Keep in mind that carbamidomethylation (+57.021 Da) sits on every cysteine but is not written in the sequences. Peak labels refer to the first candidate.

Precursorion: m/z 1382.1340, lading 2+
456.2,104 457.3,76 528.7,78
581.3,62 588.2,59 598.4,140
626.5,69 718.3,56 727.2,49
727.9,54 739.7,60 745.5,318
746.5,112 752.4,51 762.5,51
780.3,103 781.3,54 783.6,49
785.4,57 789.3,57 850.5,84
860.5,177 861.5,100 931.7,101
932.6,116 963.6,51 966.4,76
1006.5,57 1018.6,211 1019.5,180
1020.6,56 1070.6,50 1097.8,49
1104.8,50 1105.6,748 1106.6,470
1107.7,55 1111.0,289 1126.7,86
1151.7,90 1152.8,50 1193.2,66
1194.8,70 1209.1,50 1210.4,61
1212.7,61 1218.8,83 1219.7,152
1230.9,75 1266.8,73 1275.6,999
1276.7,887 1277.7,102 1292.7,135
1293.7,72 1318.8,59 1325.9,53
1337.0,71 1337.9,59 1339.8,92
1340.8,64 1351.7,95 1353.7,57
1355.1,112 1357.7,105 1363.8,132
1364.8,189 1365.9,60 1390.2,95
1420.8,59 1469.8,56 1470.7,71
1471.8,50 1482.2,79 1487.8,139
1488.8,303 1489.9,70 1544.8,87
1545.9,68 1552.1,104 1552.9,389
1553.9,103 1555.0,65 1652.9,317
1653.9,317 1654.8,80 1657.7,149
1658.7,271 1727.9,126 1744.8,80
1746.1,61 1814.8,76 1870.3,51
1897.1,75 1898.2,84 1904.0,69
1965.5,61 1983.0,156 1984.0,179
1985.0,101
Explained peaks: y13 = 1275.6; y13 13C = 1276.7; y11 = 1105.6; y11 13C = 1106.6; y7 = 745.5; y16 = 1652.9; y16 13C = 1653.9; b13 = 1488.8; b15 = 1658.7; y10 = 1018.6; y19 = 1984.0; y8 = 860.5; y6 = 598.4; b16-H2O = 1727.9; y7 13C = 746.5; b7 = 780.3; y19 13C = 1985.0; y9 = 931.7; y8 13C = 861.5; y18 13C = 1898.2; y12 = 1218.8; b17-H2O = 1814.8; y18 = 1897.1; b13-H2O = 1470.7; b13 13C = 1489.9; y6-NH3 = 581.3; b7 13C = 781.3; b7-H2O = 762.5; a7 = 752.4; b13-H2O 13C = 1471.8
Best hit: LGYSDEDSN(+0.98)ETYLGLSSADFAAAPLR 85%; or another sequence or form 15%
Modifications: deamidation on N9 | Formula: C120H179N29O46 | Species: Myxococcus xanthus | Measured neutral mass: 2762.253 Da | Residues whose order the peaks leave open: L1-D7, N9-E10, T11-L13, A21-R26

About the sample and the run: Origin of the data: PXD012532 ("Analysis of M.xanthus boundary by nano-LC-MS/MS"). Species: Myxococcus xanthus DK 1622. The sample: strain: DK1622; material: colony cells from interaction zone; medium: CTT agar (1.5%); pairing: wild type with wild type (non-boundary); genotype: wild type. Protease: trypsin. Acquisition details: instrument LTQ Orbitrap Velos, fragmentation CID. Fragment masses are of low resolution, good to about 0.5 m/z.